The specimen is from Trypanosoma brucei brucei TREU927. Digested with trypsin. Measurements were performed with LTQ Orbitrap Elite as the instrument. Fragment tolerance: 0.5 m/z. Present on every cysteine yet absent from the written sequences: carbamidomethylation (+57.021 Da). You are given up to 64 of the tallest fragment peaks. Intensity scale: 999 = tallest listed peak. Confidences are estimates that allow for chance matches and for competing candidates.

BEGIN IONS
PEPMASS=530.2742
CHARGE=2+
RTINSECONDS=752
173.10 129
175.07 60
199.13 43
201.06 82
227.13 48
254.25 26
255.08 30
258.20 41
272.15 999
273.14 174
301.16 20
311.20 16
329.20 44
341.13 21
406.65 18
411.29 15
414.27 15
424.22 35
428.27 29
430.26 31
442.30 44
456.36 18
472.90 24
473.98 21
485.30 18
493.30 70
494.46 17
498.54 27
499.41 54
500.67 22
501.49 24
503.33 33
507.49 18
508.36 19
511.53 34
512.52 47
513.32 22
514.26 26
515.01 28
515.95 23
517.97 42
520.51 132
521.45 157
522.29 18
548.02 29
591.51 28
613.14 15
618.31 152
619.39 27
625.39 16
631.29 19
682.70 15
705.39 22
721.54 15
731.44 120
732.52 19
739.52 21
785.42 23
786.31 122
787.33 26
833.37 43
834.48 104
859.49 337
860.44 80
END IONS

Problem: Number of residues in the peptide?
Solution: 10 residues long.

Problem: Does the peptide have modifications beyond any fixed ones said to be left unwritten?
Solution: No, nothing to report.

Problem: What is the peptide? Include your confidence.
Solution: TVGAIDDVNR (0.99)

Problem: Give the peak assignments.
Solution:
mz,ion
272.15,y2-NH3
859.49,y8
521.45,prec-H2O²⁺
618.31,y5
173.10,a2
731.44,y6
201.06,b2
860.44,y8 isotope
175.07,y1
442.30,b5
329.20,b4
258.20,b3
424.22,b5-H2O
503.33,y4
430.26,y8²⁺
619.39,y5 isotope
785.42,y7-NH3
732.52,y6 isotope

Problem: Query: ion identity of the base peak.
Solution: The signal at m/z 272.15 is annotated y2-NH3: the last 2 residues (NR), charge 1+ after loss of ammonia.

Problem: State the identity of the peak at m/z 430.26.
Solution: m/z 430.26 = y8²⁺; the last 8 residues (GAIDDVNR), charge 2+.

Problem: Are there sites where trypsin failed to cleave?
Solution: No.

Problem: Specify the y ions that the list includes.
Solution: y1, y4, y5, y6 and y8.